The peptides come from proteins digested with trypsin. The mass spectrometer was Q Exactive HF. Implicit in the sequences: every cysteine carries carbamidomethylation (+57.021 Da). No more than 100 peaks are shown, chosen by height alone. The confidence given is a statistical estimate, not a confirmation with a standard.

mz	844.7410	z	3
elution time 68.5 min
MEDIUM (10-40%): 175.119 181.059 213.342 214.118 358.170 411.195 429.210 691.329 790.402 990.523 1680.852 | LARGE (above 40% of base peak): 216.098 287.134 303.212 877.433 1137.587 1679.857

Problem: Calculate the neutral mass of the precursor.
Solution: It comes to 2531.201 Da, via (m/z − 1.00728) × 3.

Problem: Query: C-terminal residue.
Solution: Residue: arginine (R).

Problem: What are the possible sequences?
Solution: SQAAAYGGM(ox)PTSGTVFISVADSDKR (high)

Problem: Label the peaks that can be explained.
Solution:
ion	m/z
y1	175.12
internal AAA	214.12
b2	216.10
b3	287.13
y2	303.21
b4	358.17
b5-18	411.20
b5	429.21
y6	691.33
y7	790.40
y8	877.43
y9	990.52
y10	1137.59
y16	1679.86
y16 M+1	1680.85

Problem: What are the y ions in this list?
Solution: y1, y2, y6, y7, y8, y9, y10 and y16.